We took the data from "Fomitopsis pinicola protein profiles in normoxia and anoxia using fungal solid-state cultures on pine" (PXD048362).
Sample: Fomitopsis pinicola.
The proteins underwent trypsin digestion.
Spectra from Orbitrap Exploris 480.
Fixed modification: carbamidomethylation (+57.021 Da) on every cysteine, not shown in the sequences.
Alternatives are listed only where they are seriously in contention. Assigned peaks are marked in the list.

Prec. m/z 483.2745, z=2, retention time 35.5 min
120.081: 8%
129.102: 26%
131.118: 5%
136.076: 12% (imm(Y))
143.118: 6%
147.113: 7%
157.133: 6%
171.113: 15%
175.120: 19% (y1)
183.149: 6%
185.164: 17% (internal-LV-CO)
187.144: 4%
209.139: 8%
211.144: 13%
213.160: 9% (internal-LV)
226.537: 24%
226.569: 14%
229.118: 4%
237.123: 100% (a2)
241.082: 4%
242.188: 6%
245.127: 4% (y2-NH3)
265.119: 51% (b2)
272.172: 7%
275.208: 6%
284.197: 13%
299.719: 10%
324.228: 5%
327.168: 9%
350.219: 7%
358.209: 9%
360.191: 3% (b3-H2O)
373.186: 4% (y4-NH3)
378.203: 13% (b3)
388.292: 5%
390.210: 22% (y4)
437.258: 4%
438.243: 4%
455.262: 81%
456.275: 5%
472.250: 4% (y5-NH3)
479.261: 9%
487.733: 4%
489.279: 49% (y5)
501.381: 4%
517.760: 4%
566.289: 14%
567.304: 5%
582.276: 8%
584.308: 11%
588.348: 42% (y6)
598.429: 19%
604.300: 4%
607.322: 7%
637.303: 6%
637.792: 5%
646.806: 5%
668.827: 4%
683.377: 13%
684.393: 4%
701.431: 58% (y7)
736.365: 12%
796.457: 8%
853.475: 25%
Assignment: TYLVVGASR (prob. 99%)
Elemental formula: C43H72N12O13
Share of listed intensity explained: 45%
Neutral mass: 964.534 Da
Probable co-eluting peptide: HVIEQELPLIKK (3+), giving 147.113 [y1], 275.208 [y2], 350.219 [b3], 388.292 [y3], 479.261 [b4], 501.381 [y4], 598.429 [y5], 607.322 [b5], 736.365 [b6]